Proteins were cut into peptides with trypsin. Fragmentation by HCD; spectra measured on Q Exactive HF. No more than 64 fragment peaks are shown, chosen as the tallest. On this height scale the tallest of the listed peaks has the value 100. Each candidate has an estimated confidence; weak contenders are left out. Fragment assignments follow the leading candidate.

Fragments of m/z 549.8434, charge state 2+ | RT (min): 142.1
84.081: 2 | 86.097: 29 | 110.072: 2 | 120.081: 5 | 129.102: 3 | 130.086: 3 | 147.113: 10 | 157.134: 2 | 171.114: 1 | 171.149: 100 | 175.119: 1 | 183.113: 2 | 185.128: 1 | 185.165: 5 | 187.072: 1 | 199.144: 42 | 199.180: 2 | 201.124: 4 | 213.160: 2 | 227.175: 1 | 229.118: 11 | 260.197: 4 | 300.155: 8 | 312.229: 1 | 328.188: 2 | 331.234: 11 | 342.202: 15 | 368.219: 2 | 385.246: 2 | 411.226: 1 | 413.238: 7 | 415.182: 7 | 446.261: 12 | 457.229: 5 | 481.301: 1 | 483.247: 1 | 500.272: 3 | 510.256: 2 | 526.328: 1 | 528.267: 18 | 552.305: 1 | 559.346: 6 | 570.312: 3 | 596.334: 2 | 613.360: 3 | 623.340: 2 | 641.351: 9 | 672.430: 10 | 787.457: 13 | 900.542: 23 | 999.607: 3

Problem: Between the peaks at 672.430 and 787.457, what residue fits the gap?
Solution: Delta = 115.027; match: aspartate (D) (residue mass 115.027).

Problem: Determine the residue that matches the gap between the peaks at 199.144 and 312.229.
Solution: That is a gap of 113.085, so it matches leucine or isoleucine (L/I) (residue mass 113.084).

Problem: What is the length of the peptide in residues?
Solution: 10 residues.

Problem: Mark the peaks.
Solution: 147.11 is y1 +K; 260.20 is y2 +I; 331.23 is y3 +A; 446.26 is y4 +D; 559.35 is y5 +I; 672.43 is y6 +L; 787.46 is y7 +D; 900.54 is y8 +L; 999.61 is y9 +V; 199.14 is b2 +VV; 312.23 is b3 +L; 129.10 is y1-H2O; 130.09 is y1-NH3; 171.15 is a2; 157.13 is internal-AI-CO; 185.13 is internal-AI; 185.17 is internal-VL-CO; 187.07 is internal-DA; 199.18 is internal-LI-CO; 201.12 is internal-LD-CO; 213.16 is internal-VL; 227.18 is internal-LI; 229.12 is internal-LD; 300.16 is internal-IDA; 328.19 is internal-VLD; 342.20 is internal-LDL; 413.24 is internal-LIDA; 457.23 is internal-DLID; 84.08 is immonium K-NH3; 86.10 is immonium L/I

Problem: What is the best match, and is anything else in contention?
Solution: VVLDLIDAIK
Conf.: confident

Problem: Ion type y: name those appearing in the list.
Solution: y1, y2, y3, y4, y5, y6, y7, y8 and y9.

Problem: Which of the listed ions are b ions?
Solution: b2 and b3.

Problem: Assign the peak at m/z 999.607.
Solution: The peak at m/z 999.607 is y9: the last 9 residues (VLDLIDAIK), charge 1+.

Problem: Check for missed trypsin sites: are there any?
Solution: No missed sites.